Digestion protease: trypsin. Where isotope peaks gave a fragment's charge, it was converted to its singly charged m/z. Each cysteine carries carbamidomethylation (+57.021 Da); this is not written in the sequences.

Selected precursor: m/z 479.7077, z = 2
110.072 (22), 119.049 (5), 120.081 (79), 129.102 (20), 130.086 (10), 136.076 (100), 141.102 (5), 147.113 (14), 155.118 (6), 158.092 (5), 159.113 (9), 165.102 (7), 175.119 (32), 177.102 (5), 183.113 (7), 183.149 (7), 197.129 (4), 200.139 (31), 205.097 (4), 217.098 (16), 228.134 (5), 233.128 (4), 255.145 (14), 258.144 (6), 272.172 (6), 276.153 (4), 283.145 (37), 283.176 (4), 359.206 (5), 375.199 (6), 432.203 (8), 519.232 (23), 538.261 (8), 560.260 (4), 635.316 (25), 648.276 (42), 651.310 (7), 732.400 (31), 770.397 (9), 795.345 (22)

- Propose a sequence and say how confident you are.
  YFECSPR
Match probability: 0.99

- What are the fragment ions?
  136.08 immonium Y | 120.08 immonium F | 648.28 y5 | 283.15 a2 | 175.12 y1 | 519.23 y4 | 795.35 y6 | 255.15 y2-NH3 | 272.17 y2 | 158.09 y1-NH3 | 359.21 y3

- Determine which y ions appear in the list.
  y1, y2, y3, y4, y5 and y6.

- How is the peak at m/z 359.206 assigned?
  m/z 359.206 corresponds to y3, i.e. the last 3 residues (SPR), charge 1+.

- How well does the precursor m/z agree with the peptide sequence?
  The calculated m/z equals 479.7080; accordingly, the error equals -0.6 ppm.

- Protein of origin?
  CAP-Gly domain-containing linker protein 1 isoform X1 (LOC118266969, A0A9R0EIB9, Spodoptera frugiperda), residues 354 to 360 (shared; other genes: 2).